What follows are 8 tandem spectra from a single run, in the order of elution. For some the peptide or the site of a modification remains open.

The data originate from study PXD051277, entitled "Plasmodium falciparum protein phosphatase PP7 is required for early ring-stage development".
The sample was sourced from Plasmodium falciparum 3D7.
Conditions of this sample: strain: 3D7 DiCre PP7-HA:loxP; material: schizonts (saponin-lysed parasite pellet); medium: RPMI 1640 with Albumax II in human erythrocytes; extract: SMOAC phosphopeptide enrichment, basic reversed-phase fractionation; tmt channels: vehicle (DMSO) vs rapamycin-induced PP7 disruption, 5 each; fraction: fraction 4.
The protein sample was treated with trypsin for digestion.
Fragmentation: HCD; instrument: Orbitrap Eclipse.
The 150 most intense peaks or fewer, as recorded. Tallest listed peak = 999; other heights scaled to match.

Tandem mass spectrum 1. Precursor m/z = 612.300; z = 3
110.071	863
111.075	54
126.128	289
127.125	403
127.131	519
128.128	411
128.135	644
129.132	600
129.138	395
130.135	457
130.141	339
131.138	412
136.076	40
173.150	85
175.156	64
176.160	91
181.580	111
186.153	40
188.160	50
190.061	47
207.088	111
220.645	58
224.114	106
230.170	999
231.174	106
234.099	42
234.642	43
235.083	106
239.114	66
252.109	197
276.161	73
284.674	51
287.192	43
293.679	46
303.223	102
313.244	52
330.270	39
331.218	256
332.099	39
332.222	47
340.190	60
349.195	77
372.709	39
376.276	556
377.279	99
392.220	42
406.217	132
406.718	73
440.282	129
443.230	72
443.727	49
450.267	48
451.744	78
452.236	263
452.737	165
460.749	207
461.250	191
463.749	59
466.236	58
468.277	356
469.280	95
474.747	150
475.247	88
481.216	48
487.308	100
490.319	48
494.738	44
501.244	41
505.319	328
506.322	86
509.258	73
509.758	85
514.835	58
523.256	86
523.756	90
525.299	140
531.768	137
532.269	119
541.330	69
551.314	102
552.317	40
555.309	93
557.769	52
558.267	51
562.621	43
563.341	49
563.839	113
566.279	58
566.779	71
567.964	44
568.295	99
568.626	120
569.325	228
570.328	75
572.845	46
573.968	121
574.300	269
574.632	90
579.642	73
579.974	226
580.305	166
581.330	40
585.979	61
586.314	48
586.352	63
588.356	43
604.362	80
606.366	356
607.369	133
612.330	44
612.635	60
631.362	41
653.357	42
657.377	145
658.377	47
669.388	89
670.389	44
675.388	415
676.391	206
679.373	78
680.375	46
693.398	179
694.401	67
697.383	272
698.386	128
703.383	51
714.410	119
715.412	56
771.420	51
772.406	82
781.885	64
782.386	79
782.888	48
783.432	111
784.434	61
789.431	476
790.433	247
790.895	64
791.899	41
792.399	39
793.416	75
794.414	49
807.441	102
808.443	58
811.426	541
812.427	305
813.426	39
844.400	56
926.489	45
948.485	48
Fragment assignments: y1 +K(tmt) 376.276, y2 +E 505.319, y3 +T 606.366, b1 +(tmt)-T 331.218, b2 +H 468.277, b2^2+ 234.642, b3 +T 569.325, b4 +Q 697.383, b4^2+ 349.195, b5 +N 811.426, b5^2+ 406.217, b6 +H 948.485, b6^2+ 474.747, b7^2+ +N 531.768, y2-H2O 487.308, y3-H2O 588.356, y4-H3PO4 675.388, y5-H3PO4 789.431, y6-H3PO4 926.489, y6-H3PO4^2+ 463.749, b2-H2O 450.267, b3-H2O 551.314, b3-H2O^2+ 276.161, b4-H2O 679.373, b4-H2O^2+ 340.190, b5-H2O 793.416, b6-NH3^2+ 466.236, b7-NH3^2+ 523.256, b8-H3PO4^2+ 566.279, a1 303.223, a2 440.282, a3 541.330, a4 669.388, a5 783.432, precursor-H3PO4^3+ 579.642, internal-NH-CO 224.114, internal-HT 239.114, internal-NH 252.109, internal-HTQN 481.216, imm. H 110.071, tag ion 230.170, reporter 126.128, reporter 127.125, reporter 127.131, reporter 128.128, reporter 128.135, reporter 129.132, reporter 129.138, reporter 130.135, reporter 130.141, reporter 131.138, imm. H iso1 111.075, tag ion iso1 231.174, b1 iso1 332.222, y1 iso1 377.279, b5^2+ iso1 406.718, b2 iso1 469.280, b6^2+ iso1 475.247, y2 iso1 506.322, b7-NH3^2+ iso1 523.756, b7^2+ iso1 532.269, b3-H2O iso1 552.317, b8-H3PO4^2+ iso1 566.779, b3 iso1 570.328, y3 iso1 607.369, a4 iso1 670.389, y4-H3PO4 iso1 676.391, b4-H2O iso1 680.375, b4 iso1 698.386, a5 iso1 784.434, y5-H3PO4 iso1 790.433, b5-H2O iso1 794.414, b5 iso1 812.427, b5 iso2 813.426
Match: (tmt)-THTQNHNS(ph)TEK(tmt)
Estimated confidence: strong
PTMs: a TMT 6/10/11-plex tag on the N-terminus, phosphorylation on S8 and a TMT 6/10/11-plex tag on K11
Intensity explained: 71%
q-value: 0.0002
Precursor neutral mass: 1833.878 Da

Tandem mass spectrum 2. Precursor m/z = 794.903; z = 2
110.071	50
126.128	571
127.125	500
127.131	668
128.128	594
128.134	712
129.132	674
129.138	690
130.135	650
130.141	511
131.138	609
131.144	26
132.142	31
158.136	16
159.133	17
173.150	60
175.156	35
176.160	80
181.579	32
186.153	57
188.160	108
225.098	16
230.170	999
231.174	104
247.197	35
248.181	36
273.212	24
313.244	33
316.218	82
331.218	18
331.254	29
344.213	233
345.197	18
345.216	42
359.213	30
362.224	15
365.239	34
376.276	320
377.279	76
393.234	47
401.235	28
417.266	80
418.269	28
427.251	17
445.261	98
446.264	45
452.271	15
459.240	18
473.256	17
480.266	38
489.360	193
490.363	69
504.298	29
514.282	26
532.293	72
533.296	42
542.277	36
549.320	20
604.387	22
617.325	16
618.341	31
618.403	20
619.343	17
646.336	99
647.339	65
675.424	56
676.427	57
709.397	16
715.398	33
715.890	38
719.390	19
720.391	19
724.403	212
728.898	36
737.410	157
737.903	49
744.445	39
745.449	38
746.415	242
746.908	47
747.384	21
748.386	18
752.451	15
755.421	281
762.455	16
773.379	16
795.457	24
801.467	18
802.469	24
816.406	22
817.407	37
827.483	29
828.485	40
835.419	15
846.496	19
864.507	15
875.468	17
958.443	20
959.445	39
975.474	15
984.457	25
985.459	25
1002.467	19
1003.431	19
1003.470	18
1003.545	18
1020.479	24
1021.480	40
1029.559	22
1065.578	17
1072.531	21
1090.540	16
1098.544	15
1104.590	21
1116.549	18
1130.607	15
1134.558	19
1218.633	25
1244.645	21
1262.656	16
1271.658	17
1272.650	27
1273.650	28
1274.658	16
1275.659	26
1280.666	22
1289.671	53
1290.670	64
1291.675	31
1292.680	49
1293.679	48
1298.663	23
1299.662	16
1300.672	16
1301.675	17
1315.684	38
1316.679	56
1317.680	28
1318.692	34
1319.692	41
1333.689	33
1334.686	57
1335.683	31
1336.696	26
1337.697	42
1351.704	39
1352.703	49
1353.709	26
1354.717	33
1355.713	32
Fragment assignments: y1 +K(tmt) 376.276, y2 +L 489.360, y3 +E 618.403, y4 +G 675.424, b1 +(tmt)-N 344.213, b2 +T 445.261, b3 +S 532.293, b4 +N 646.336, b5 +T 747.384, y5-H3PO4 744.445, b2-H2O 427.251, b3-H2O 514.282, b6-H3PO4 816.406, b8-H3PO4 1002.467, a1 316.218, a2 417.266, a3 504.298, a4 618.341, a5 719.390, tag ion 230.170, reporter 126.128, reporter 127.125, reporter 127.131, reporter 128.128, reporter 128.134, reporter 129.132, reporter 129.138, reporter 130.135, reporter 130.141, reporter 131.138, reporter 131.144, reporter iso1 132.142, tag ion iso1 231.174, b1 iso1 345.216, y1 iso1 377.279, a2 iso1 418.269, b2 iso1 446.264, y2 iso1 490.363, b3 iso1 533.296, a4 iso1 619.343, b4 iso1 647.339, y5-H3PO4 iso1 745.449, b5 iso1 748.386, b8-H3PO4 iso1 1003.470
Match: (tmt)-NTSNTS(ph)GELK(tmt)
Estimated confidence: moderate
Alternative assignments: (tmt)-NTSNT(ph)SGELK(tmt) (very weak)
Precursor neutral mass: 1587.791 Da

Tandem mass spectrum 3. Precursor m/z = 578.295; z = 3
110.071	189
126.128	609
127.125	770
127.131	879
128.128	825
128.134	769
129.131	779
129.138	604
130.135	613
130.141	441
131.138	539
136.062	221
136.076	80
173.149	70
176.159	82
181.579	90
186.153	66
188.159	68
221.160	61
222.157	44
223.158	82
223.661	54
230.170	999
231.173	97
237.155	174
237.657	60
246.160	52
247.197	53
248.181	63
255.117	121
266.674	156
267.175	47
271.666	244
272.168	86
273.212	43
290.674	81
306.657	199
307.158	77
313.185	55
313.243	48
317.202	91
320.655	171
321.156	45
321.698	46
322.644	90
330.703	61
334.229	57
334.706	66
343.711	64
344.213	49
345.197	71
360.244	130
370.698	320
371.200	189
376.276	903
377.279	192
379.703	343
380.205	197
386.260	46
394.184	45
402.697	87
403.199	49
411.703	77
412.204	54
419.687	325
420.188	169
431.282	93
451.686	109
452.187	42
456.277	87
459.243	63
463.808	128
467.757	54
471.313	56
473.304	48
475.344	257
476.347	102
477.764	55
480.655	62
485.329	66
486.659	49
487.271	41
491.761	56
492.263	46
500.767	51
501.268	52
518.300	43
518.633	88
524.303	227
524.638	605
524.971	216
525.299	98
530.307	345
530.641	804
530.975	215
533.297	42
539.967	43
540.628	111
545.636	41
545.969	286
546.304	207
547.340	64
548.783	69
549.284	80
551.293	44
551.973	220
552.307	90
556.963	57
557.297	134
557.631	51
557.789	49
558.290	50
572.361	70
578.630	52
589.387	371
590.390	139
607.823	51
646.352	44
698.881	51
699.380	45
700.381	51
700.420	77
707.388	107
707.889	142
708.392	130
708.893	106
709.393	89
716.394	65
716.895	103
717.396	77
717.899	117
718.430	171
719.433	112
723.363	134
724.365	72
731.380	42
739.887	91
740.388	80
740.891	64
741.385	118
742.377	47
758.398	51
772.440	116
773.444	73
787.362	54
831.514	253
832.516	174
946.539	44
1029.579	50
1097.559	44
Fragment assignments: y1 +K(tmt) 376.276, y2 +V 475.344, y3 +N 589.387, y4 +E 718.430, y5 +L 831.514, y6 +D 946.539, b1 +(tmt)-S 317.202, b2 +R 473.304, b2^2+ 237.155, b3^2+ +S(ph) 320.655, b5^2+ +M(ox)D 451.686, y3-NH3 572.361, y4-H2O 700.420, y7-CH4SO 1029.579, b2-NH3 456.277, b3-H3PO4^2+ 271.666, b5-H3PO4^2+ 402.697, b6-H3PO4^2+ 459.243, precursor-H3PO4^3+ 545.636, precursor-CH4SO^3+ 556.963, tag ion 230.170, reporter 126.128, reporter 127.125, reporter 127.131, reporter 128.128, reporter 128.134, reporter 129.131, reporter 129.138, reporter 130.135, reporter 130.141, reporter 131.138, tag ion iso1 231.173, b2^2+ iso1 237.657, b3-H3PO4^2+ iso1 272.168, b3^2+ iso1 321.156, y1 iso1 377.279, b5-H3PO4^2+ iso1 403.199, b5^2+ iso1 452.187, y2 iso1 476.347, y3 iso1 590.390, y4 iso1 719.433, y5 iso1 832.516
Match: (tmt)-SRS(ph)M(ox)DLENVK(tmt)
Estimated confidence: very strong
PTMs: a TMT 6/10/11-plex tag on the N-terminus, phosphorylation on S3, oxidation on M4 and a TMT 6/10/11-plex tag on K10
Intensity explained: 51%
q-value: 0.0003
Precursor neutral mass: 1731.863 Da

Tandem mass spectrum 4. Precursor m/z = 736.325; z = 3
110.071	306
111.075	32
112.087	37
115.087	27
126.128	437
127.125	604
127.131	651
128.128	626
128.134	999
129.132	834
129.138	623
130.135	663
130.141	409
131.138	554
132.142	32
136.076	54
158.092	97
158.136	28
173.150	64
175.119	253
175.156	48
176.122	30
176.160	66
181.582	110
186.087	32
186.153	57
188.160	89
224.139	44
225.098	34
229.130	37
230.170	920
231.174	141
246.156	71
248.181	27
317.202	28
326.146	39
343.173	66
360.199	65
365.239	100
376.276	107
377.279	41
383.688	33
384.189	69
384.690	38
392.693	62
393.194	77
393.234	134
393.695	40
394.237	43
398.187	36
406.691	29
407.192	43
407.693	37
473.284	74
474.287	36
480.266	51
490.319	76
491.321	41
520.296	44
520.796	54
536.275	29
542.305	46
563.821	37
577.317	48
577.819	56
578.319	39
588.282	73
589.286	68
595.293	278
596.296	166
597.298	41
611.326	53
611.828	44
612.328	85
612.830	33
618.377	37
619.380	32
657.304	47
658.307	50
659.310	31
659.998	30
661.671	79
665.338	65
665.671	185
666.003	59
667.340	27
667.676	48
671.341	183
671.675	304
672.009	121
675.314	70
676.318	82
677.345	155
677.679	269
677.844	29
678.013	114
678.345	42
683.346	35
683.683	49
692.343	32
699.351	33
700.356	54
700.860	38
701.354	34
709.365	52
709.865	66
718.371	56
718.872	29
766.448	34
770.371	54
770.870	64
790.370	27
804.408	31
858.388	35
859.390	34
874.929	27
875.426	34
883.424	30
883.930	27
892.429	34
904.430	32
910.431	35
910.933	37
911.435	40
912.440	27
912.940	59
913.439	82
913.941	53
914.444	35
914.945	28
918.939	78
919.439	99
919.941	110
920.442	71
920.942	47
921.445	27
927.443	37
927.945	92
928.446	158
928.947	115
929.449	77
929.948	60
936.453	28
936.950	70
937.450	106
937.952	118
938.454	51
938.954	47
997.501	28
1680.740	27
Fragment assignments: y1 +R 175.119, y2 +A 246.156, y3 +N 360.199, y4 +I 473.284, b1 +(tmt)-Y 393.234, b2 +S 480.266, b3 +D 595.293, b5^2+ +SK(tmt) 520.296, b6^2+ +N 577.317, y1-NH3 158.092, y2-NH3 229.130, y3-NH3 343.173, y5-H3PO4 542.305, a1 365.239, imm. R-NH3 112.087, imm. Y 136.076, tag ion 230.170, reporter 126.128, reporter 127.125, reporter 127.131, reporter 128.128, reporter 128.134, reporter 129.132, reporter 129.138, reporter 130.135, reporter 130.141, reporter 131.138, reporter iso1 132.142, y1 iso1 176.122, tag ion iso1 231.174, b1 iso1 394.237, y4 iso1 474.287, b5^2+ iso1 520.796, b6^2+ iso1 577.819, b6^2+ iso2 578.319, b3 iso1 596.296, b3 iso2 597.298
Match: (tmt)-YSDSK(tmt)NSC(cam)S(ph)S(ph)INAR
Estimated confidence: moderate
Alternative assignments: (tmt)-YSDSK(tmt)NS(ph)C(cam)SS(ph)INAR (very weak)
Precursor neutral mass: 2205.953 Da

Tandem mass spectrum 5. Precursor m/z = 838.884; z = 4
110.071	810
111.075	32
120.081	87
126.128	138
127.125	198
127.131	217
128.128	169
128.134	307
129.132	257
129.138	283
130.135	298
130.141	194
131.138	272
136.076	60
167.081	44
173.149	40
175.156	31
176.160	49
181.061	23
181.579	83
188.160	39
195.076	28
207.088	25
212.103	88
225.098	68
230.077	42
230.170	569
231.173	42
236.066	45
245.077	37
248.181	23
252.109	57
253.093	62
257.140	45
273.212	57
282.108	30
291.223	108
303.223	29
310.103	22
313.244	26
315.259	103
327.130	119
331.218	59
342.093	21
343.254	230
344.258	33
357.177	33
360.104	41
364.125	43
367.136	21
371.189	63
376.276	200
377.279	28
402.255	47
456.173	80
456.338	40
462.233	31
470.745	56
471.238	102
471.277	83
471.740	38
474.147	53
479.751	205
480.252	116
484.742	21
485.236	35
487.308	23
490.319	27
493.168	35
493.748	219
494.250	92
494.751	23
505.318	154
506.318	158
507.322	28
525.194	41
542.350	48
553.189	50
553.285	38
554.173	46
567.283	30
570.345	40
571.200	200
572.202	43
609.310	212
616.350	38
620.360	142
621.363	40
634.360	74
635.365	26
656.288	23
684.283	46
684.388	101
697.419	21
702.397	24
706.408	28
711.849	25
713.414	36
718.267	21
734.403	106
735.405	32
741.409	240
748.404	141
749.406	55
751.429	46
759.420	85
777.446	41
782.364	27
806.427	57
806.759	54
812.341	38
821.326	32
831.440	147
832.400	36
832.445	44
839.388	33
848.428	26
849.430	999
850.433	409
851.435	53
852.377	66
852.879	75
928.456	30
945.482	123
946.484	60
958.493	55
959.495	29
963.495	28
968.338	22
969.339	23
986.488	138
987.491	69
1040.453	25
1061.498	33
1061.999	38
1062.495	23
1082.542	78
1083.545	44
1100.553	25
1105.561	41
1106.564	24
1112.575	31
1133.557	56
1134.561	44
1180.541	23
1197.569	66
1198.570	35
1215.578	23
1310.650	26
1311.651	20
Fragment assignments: y1 +K(tmt) 376.276, y2 +E 505.318, y3 +E 634.360, y4 +N 748.404, b1 +(tmt)-I 343.254, b2 +Y 506.318, b3 +N 620.360, b4 +N 734.403, b5 +D 849.430, b6 +H 986.488, b6^2+ 493.748, b7 +F 1133.557, b7^2+ 567.283, b12^2+ 852.377, y2-H2O 487.308, y3-H2O 616.350, y5-H3PO4 831.440, y6-H3PO4 945.482, y7-H3PO4 1082.542, y8-H3PO4 1197.569, y9-H3PO4 1310.650, y16-H3PO4^2+ 1061.498, b5-NH3 832.400, b6-H2O^2+ 484.742, b6-NH3^2+ 485.236, a1 315.259, a4 706.408, a6 958.493, a7 1105.561, internal-PN 212.103, internal-DH-CO 225.098, internal-ND 230.077, internal-DE 245.077, internal-HN 252.109, internal-DH 253.093, internal-PND 327.130, internal-DED-H2O 342.093, internal-DIQ 357.177, internal-DED 360.104, internal-NDH 367.136, internal-PNDE 456.173, internal-NDED 474.147, internal-PNDED 571.200, internal-PNDEDI 684.283, imm. H 110.071, imm. F 120.081, imm. Y 136.076, tag ion 230.170, reporter 126.128, reporter 127.125, reporter 127.131, reporter 128.128, reporter 128.134, reporter 129.132, reporter 129.138, reporter 130.135, reporter 130.141, reporter 131.138, imm. H iso1 111.075, tag ion iso1 231.173, b1 iso1 344.258, y1 iso1 377.279, b6^2+ iso1 494.250, b6^2+ iso2 494.751, b2 iso1 507.322, internal-PNDED iso1 572.202, b3 iso1 621.363, y3 iso1 635.365, b4 iso1 735.405, y4 iso1 749.406, y5-H3PO4 iso1 832.445, b5 iso1 850.433, b5 iso2 851.435, b12^2+ iso1 852.879, y6-H3PO4 iso1 946.484, a6 iso1 959.495, b6 iso1 987.491, y16-H3PO4^2+ iso1 1061.999, y16-H3PO4^2+ iso2 1062.495, y7-H3PO4 iso1 1083.545, a7 iso1 1106.564, b7 iso1 1134.561, y8-H3PO4 iso1 1198.570, y9-H3PO4 iso1 1311.651
Match: (tmt)-IYNNDHFPNDEDIQIDHNT(ph)NEEK(tmt)
Estimated confidence: very strong
PTMs: a TMT 6/10/11-plex tag on the N-terminus, phosphorylation on T19 and a TMT 6/10/11-plex tag on K23
Intensity explained: 75%
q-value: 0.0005
Precursor neutral mass: 3351.507 Da

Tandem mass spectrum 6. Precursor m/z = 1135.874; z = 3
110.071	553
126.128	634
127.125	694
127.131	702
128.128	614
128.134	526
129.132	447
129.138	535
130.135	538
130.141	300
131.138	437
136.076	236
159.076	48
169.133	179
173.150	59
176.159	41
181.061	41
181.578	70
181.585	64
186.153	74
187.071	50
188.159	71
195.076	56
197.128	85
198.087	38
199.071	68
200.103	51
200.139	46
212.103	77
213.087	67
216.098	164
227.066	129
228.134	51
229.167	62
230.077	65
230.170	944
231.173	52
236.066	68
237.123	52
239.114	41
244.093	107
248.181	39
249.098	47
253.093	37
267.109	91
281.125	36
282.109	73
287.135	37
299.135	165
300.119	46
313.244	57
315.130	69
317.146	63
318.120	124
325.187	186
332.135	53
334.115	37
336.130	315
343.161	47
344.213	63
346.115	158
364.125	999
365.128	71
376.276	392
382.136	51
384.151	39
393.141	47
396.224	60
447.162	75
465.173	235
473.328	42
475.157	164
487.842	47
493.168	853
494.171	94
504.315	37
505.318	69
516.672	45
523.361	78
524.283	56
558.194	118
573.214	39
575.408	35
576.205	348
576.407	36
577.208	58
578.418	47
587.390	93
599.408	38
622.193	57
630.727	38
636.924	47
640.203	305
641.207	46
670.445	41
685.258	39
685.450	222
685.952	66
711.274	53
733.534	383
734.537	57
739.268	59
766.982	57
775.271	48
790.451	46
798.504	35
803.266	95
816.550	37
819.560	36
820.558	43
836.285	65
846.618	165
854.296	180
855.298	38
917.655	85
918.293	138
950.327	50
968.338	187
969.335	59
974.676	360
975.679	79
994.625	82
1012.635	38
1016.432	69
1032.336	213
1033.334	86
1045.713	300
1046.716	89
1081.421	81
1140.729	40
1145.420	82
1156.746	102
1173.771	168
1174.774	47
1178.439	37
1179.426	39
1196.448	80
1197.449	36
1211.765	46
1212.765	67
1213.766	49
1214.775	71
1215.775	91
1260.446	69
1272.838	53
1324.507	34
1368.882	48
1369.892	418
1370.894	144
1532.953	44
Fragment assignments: y1 +K(tmt) 376.276, y2 +K(tmt) 733.534, y3 +I 846.618, y4 +A 917.655, y5 +G 974.676, y5^2+ 487.842, y6 +A 1045.713, y6^2+ 523.361, y7 +Q 1173.771, y7^2+ 587.390, y8 +V 1272.838, y8^2+ 636.924, y9 +P 1369.892, y9^2+ 685.450, y10 +Y 1532.953, y10^2+ 766.982, y7-NH3 1156.746, b2-H3PO4 227.066, b3-H3PO4 364.125, b4-H3PO4 493.168, b5-H3PO4 640.203, b6-H3PO4 803.266, b7-H3PO4 918.293, b8-H3PO4 1032.336, b8-H3PO4^2+ 516.672, b9-H3PO4 1145.420, b9-H3PO4^2+ 573.214, b10-H3PO4 1260.446, b10-H3PO4^2+ 630.727, internal-AS 159.076, internal-PV-CO 169.133, internal-DA 187.071, internal-PV 197.128, internal-SQ-H2O 198.087, internal-QA 200.103, internal-NI-CO 200.139, internal-SQ 216.098, internal-NI 228.134, internal-DN 230.077, internal-HE-CO 239.114, internal-DAG 244.093, internal-HE-H2O 249.098, internal-DH 253.093, internal-HE 267.109, internal-ASQ 287.135, internal-SQT-H2O 299.135, internal-DAGA 315.130, internal-SQT 317.146, internal-PVQ 325.187, internal-DNI 343.161, internal-DHE 382.136, internal-YDN 393.141, internal-PVQA 396.224, internal-PVQAGA 524.283, internal-HEM(ox)Y 577.208, internal-GAIK(tmt) 599.408, imm. H 110.071, imm. Y 136.076, tag ion 230.170, reporter 126.128, reporter 127.125, reporter 127.131, reporter 128.128, reporter 128.134, reporter 129.132, reporter 129.138, reporter 130.135, reporter 130.141, reporter 131.138, tag ion iso1 231.173, b3-H3PO4 iso1 365.128, b4-H3PO4 iso1 494.171, b5-H3PO4 iso1 641.207, y9^2+ iso1 685.952, y2 iso1 734.537, y5 iso1 975.679, b8-H3PO4 iso1 1033.334, y6 iso1 1046.716, y7 iso1 1174.774, y9 iso1 1370.894
Match: (ac)-S(ph)DHEM(ox)YDNIDAGASQTYPVQAGAIK(tmt)K(tmt)
Estimated confidence: very strong
PTMs: acetylation on the N-terminus, phosphorylation on S1, oxidation on M5, a TMT 6/10/11-plex tag on K25 and a TMT 6/10/11-plex tag on K26
Intensity explained: 76%
Precursor neutral mass: 3404.600 Da

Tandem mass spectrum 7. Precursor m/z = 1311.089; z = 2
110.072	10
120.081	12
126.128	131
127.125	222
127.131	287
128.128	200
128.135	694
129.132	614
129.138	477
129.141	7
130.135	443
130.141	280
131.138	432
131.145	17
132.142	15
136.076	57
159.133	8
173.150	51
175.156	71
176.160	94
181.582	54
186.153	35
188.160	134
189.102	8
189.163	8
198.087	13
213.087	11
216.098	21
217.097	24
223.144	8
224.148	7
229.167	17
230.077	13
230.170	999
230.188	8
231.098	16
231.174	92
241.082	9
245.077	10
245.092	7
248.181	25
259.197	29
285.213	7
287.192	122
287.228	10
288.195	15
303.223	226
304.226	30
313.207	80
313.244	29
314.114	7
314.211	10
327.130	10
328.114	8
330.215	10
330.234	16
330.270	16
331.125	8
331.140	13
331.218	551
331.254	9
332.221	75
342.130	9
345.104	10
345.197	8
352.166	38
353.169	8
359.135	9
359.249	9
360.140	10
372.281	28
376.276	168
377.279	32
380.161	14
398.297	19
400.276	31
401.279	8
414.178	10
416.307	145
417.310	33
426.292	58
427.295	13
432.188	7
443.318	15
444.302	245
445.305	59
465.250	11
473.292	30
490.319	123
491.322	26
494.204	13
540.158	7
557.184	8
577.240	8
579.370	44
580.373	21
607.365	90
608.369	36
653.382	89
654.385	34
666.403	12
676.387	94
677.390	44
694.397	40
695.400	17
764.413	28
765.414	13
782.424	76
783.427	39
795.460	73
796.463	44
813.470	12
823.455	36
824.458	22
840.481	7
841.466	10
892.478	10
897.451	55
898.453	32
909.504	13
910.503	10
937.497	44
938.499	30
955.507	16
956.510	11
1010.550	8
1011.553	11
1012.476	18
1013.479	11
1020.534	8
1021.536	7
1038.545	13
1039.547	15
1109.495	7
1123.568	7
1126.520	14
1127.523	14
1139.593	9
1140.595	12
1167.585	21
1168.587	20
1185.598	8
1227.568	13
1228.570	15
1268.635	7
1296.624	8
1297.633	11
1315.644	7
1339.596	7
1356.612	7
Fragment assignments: y1 +K(tmt) 376.276, y2 +N 490.319, y3 +Y 653.382, y4 +E 782.424, y5 +D 897.451, y6 +D 1012.476, y7 +N 1126.520, y8 +T 1227.568, y9 +E 1356.612, b1 +(tmt)-T 331.218, b2 +I 444.302, b3 +Y 607.365, b4 +S 694.397, b5 +F 841.466, b6 +N 955.507, y1-NH3 359.249, y2-NH3 473.292, y4-H2O 764.413, y7-NH3 1109.495, y9-NH3 1339.596, b2-H2O 426.292, b4-H2O 676.387, b5-H2O 823.455, b6-H2O 937.497, b7-H3PO4 1038.545, b8-H3PO4 1167.585, b9-H3PO4 1296.624, a1 303.223, a2 416.307, a3 579.370, a4 666.403, a5 813.470, internal-TN-H2O 198.087, internal-ET-H2O 213.087, internal-TN 216.098, internal-ND 230.077, internal-ET 231.098, internal-DE 245.077, internal-TND 331.125, internal-EET-H2O 342.130, internal-NDD 345.104, internal-EET 360.140, imm. F 120.081, imm. Y 136.076, tag ion 230.170, reporter 126.128, reporter 127.125, reporter 127.131, reporter 128.128, reporter 128.135, reporter 129.132, reporter 129.138, reporter 129.141, reporter 130.135, reporter 130.141, reporter 131.138, reporter 131.145, reporter iso1 132.142, tag ion iso1 231.174, a1 iso1 304.226, b1 iso1 332.221, y1 iso1 377.279, a2 iso1 417.310, b2-H2O iso1 427.295, b2 iso1 445.305, y2 iso1 491.322, a3 iso1 580.373, b3 iso1 608.369, y3 iso1 654.385, b4-H2O iso1 677.390, b4 iso1 695.400, y4-H2O iso1 765.414, y4 iso1 783.427, b5-H2O iso1 824.458, y5 iso1 898.453, b6-H2O iso1 938.499, b6 iso1 956.510, y6 iso1 1013.479, b7-H3PO4 iso1 1039.547, y7 iso1 1127.523, b8-H3PO4 iso1 1168.587, y8 iso1 1228.570, b9-H3PO4 iso1 1297.633
Match: (tmt)-TIYSFNT(ph)EETNDDEYNK(tmt)
Estimated confidence: strong
Alternative assignments: (tmt)-TIYS(ph)FNTEETNDDEYNK(tmt) (very weak)
PTMs: a TMT 6/10/11-plex tag on the N-terminus, phosphorylation on T7 and a TMT 6/10/11-plex tag on K17
Intensity explained: 85%
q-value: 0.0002
Precursor neutral mass: 2620.163 Da

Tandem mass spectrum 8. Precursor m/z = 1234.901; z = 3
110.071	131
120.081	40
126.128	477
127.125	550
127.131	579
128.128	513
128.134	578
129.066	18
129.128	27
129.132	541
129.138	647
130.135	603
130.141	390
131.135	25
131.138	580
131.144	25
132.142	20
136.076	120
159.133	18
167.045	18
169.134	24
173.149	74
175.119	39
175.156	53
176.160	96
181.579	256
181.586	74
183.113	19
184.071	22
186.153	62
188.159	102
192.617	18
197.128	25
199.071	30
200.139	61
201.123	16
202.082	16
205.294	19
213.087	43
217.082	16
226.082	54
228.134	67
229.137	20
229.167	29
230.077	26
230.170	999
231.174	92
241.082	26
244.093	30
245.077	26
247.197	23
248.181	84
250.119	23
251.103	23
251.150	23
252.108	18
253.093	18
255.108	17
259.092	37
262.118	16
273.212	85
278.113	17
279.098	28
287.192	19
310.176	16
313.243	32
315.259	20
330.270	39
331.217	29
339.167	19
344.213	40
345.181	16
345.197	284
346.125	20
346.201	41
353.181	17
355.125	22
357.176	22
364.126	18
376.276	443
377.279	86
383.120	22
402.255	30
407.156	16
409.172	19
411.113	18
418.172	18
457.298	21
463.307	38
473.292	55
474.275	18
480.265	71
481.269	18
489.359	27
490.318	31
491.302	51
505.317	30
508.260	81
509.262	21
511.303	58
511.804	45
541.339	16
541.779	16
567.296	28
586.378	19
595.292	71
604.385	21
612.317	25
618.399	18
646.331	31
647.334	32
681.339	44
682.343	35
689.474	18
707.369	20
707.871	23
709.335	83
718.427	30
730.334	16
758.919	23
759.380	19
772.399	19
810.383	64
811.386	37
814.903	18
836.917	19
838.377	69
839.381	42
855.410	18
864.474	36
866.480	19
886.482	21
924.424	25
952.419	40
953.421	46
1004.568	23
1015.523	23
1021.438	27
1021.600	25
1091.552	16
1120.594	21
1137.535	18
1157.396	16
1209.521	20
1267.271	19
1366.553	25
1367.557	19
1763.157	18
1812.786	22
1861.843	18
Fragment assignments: y1 +K(tmt) 376.276, y2 +D 491.302, y3 +I 604.385, y4 +N 718.427, y6 +RF 1021.600, y6^2+ 511.303, y9^2+ +NYD 707.369, b1 +(tmt)-D 345.197, b2 +Y 508.260, b3 +S 595.292, b4 +N 709.335, b5 +E 838.377, b6 +N 952.419, y2-H2O 473.292, y2-NH3 474.275, y3-H2O 586.378, y6-NH3 1004.568, b7-H3PO4 1021.438, b10-H3PO4 1366.553, a2 480.265, a3 567.296, a4 681.339, a5 810.383, a6 924.424, internal-EIN-H2O 339.167, internal-SEE 346.125, internal-EIN 357.176, internal-ENY 407.156, imm. F 120.081, imm. Y 136.076, tag ion 230.170, reporter 126.128, reporter 127.125, reporter 127.131, reporter 128.128, reporter 128.134, reporter 129.128, reporter 129.132, reporter 129.138, reporter 130.135, reporter 130.141, reporter 131.135, reporter 131.138, reporter 131.144, reporter iso1 132.142, tag ion iso1 231.174, b1 iso1 346.201, y1 iso1 377.279, a2 iso1 481.269, b2 iso1 509.262, y6^2+ iso1 511.804, a4 iso1 682.343, y9^2+ iso1 707.871, a5 iso1 811.386, b5 iso1 839.381, b6 iso1 953.421, b10-H3PO4 iso1 1367.557
Match: (tmt)-DYSNENS(ph)SEEININIEENYDRFNIDK(tmt)
Estimated confidence: weak
Alternative assignments: (tmt)-DYSNENSS(ph)EEININIEENYDRFNIDK(tmt) (weak)
Precursor neutral mass: 3701.681 Da